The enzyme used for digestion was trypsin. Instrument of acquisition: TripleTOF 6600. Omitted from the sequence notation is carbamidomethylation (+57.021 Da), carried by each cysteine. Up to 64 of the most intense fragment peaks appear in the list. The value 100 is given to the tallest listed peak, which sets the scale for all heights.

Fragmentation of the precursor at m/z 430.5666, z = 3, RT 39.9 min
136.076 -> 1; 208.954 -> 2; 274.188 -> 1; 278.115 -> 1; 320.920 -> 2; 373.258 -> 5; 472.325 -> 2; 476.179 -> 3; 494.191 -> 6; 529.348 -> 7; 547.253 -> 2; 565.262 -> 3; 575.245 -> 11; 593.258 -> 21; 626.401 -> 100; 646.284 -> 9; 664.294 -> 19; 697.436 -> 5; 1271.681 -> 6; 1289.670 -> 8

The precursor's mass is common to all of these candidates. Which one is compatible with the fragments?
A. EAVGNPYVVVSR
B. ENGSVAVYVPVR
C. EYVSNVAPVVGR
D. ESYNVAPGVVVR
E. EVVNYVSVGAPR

Option D. The number of matched b and y ions is 0 for A, 1 for B, 2 for C, 9 for D and 0 for E.

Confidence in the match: secure, 99%
Identified fragments: 274.188: y2+ +VR, 373.258: y3+ +V, 472.325: y4+ +V, 529.348: y5+ +G, 626.401: y6+ +P, 697.436: y7+ +A, 494.191: b4+, 593.258: b5+ +V, 664.294: b6+ +A, 476.179: b4-H2O+, 575.245: b5-H2O+, 646.284: b6-H2O+, 565.262: a5+, 278.115: internal-YN, 136.076: imm. Y